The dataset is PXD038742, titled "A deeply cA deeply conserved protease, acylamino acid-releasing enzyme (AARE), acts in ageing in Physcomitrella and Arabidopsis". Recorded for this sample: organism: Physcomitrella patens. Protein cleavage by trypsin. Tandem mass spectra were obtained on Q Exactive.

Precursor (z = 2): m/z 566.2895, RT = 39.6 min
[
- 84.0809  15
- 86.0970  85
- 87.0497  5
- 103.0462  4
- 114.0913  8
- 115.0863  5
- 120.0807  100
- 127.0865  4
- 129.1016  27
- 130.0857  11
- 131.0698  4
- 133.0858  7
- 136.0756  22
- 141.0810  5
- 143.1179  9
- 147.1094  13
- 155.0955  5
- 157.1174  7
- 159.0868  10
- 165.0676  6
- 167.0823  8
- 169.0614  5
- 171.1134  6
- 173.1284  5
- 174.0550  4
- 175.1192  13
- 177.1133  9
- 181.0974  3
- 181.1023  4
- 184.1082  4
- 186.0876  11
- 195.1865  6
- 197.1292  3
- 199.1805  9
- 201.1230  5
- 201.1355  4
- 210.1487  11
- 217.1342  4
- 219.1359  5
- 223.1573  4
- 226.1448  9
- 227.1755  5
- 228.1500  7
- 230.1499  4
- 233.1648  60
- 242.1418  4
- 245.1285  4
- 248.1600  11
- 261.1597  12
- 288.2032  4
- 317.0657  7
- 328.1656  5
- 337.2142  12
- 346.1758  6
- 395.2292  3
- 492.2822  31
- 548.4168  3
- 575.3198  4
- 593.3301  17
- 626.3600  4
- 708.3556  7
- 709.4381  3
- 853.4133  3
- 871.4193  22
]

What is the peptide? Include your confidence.
FLYDTPFTK
Assignment confidence: very strong

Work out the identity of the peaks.
- 84.0809: Imm-K-NH3
- 86.0970: Imm-L/I
- 120.0807: Imm-F
- 129.1016: y1-H2O
- 130.0857: y1-NH3
- 136.0756: Imm-Y
- 217.1342: internal-PF-CO
- 230.1499: y2-H2O
- 233.1648: a2
- 245.1285: internal-PF
- 248.1600: y2
- 261.1597: b2
- 328.1656: internal-TPF-H2O
- 346.1758: internal-TPF
- 395.2292: y3
- 492.2822: y4
- 575.3198: y5-H2O
- 593.3301: y5
- 708.3556: y6
- 853.4133: y7-H2O
- 871.4193: y7